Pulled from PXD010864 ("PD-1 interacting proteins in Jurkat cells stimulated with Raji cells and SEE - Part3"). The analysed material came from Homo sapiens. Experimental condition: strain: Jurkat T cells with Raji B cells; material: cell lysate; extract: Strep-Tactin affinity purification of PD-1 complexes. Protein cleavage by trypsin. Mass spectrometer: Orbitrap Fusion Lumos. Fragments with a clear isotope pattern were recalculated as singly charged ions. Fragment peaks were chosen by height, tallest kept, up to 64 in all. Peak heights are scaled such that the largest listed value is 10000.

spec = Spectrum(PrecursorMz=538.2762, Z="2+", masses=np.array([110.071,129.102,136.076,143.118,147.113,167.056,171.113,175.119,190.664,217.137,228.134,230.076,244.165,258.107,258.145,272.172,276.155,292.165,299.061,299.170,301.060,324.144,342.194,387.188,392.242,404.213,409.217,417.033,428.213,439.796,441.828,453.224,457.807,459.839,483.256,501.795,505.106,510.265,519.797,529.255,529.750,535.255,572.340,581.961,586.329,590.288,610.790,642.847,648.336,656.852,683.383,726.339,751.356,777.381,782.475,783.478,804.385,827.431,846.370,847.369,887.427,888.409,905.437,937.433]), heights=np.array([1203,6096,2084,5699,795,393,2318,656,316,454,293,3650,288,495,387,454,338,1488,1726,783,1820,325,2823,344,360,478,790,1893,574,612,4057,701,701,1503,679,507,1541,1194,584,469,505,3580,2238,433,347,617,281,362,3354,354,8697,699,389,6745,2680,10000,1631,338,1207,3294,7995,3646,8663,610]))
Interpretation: AVQEIMQEK, high
Modifications: none
Calculated monoisotopic mass: 1074.5379 Da
Mass error: -0.1 ppm
Share of listed intensity explained: 44%
Backbone bonds with an ion: 7 of 8
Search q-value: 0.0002
From protein: Trifunctional purine biosynthetic protein adenosine-3 (GART, P22102)
Precursor neutral mass: 1074.538 Da
Ion assignments: y1-H2O (129.102), a2 (143.118), y1 (147.113), b2 (171.113), y2-H2O (258.145), y2 (276.155), b3 (299.170), y3-NH3 (387.188), y3 (404.213), b4 (428.213), y7++ (453.224), y4 (535.255), y5 (648.336), y6 (777.381), y7-H2O (887.427), y7-NH3 (888.409), y7 (905.437)